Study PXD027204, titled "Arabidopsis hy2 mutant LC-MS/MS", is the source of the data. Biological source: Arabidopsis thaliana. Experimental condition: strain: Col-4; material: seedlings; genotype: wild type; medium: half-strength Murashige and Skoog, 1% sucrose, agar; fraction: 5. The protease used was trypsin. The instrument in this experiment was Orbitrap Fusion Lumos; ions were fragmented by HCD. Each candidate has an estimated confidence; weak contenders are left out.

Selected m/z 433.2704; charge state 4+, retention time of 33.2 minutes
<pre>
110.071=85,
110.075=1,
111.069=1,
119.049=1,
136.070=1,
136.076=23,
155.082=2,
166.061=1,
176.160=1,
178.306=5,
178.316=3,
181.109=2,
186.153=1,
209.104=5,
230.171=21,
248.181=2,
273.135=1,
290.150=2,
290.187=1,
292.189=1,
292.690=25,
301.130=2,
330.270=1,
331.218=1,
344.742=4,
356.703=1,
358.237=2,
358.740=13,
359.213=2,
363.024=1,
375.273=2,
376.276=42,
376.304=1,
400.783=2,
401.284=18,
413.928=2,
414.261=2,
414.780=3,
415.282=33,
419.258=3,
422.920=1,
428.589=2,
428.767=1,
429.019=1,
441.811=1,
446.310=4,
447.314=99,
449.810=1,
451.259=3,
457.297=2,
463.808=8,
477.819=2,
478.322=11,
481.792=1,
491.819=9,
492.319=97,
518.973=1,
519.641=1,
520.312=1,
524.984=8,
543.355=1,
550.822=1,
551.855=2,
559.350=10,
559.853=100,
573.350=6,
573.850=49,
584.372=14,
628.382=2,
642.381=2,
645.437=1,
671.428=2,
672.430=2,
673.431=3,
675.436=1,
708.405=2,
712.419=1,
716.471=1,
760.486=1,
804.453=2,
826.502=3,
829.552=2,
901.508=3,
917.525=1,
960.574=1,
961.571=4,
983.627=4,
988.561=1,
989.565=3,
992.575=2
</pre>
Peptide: (tmt)-EK(tmt)LPGYHAK(tmt)
Confidence: very high, 99%
Runners-up: none in contention
Mods: a TMT 6/10/11-plex tag on the N-terminus, a TMT 6/10/11-plex tag on K2 and a TMT 6/10/11-plex tag on K9
Bond coverage: 8 of 8
Precursor neutral mass: 1729.052 Da
Stretches of unproven order: none
Matched peaks:
| m/z | ion |
|---|---|
| 110.071 | imm(H) |
| 136.076 | imm(Y) |
| 155.082 | internal PG |
| 181.109 | internal HA-CO |
| 209.104 | internal HA |
| 230.171 | tag ion |
| 273.135 | internal YH-CO |
| 292.690 | y3++ |
| 301.130 | internal YH |
| 331.218 | a1+ |
| 358.740 | b2++ |
| 359.213 | b1+ |
| 376.276 | y1+ |
| 415.282 | b3++ |
| 428.589 | b7+++ |
| 428.767 | precursor-H2O++++ |
| 429.019 | precursor-H2O++++ 13C |
| 447.314 | y2+ |
| 451.259 | y6++ |
| 463.808 | b4++ |
| 492.319 | b5++ |
| 573.850 | b6++ |
| 584.372 | y3+ |
| 642.381 | b7++ |
| 716.471 | b2+ |
| 804.453 | y5+ |
| 829.552 | b3+ |
| 901.508 | y6+ |
| 983.627 | b5+ |